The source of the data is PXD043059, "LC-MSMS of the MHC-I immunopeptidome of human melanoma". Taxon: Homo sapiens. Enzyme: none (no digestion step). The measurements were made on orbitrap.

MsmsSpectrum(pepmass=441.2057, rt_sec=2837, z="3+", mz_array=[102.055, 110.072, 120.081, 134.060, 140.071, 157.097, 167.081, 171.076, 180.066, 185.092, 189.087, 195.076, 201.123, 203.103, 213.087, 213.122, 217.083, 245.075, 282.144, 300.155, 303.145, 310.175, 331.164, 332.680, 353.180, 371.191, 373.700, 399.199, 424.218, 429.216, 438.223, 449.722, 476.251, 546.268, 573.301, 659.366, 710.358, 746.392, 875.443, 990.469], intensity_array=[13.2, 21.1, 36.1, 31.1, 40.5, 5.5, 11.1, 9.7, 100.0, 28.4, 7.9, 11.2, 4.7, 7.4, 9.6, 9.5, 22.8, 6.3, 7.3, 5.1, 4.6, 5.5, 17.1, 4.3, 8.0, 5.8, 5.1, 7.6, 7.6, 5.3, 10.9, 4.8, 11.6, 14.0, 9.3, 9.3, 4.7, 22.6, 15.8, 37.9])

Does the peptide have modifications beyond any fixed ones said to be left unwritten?
No reportable modification.

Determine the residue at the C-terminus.
Phenylalanine, written F.

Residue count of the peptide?
It has 11 residues.

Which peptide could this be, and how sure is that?
ETTDESLRSHF [99%]

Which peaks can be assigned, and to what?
[(102.055, "a1"), (110.072, "imm(H)"), (120.081, "imm(F)"), (203.103, "a2"), (213.087, "b2-H2O"), (303.145, "y2"), (373.700, "y6(2+)"), (429.216, "y7-H2O(2+)"), (438.223, "y7(2+)"), (546.268, "y4"), (659.366, "y5"), (746.392, "y6"), (875.443, "y7"), (990.469, "y8")]

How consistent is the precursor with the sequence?
The computed m/z is 441.2055; the error is therefore +0.5 ppm.

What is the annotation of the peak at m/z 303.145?
m/z 303.145 corresponds to y2, i.e. the last 2 residues (HF), charge 1+.

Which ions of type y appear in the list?
y2, y4, y5, y6, y7 and y8.